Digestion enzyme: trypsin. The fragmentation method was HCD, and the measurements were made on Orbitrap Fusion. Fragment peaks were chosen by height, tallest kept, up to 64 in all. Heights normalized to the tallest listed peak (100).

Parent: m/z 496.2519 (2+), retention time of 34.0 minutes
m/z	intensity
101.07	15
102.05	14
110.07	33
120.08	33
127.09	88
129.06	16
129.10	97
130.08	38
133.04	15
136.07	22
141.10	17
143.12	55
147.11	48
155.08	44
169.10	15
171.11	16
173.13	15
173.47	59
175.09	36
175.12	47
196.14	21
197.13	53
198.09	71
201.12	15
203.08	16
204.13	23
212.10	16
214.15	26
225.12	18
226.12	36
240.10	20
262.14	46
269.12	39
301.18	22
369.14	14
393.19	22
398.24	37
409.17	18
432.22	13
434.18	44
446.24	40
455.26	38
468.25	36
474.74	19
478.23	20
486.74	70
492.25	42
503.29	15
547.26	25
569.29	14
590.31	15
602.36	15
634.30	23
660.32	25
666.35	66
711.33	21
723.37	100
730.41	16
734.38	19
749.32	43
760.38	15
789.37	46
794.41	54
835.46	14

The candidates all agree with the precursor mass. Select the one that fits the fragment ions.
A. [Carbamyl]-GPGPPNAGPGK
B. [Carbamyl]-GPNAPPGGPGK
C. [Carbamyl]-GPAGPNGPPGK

C
Tally of matched b and y ions: 7 for A, 7 for B and 12 for C.

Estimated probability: 85%
Marked peaks: 129.10 y1-H2O, 130.08 y1-NH3, 147.11 y1, 198.09 b2, 204.13 y2, 226.12 internal PAG, 269.12 b3, 301.18 y3, 398.24 y4, 446.24 y10++, 455.26 y5, 569.29 y6, 666.35 y7, 723.37 y8, 794.41 y9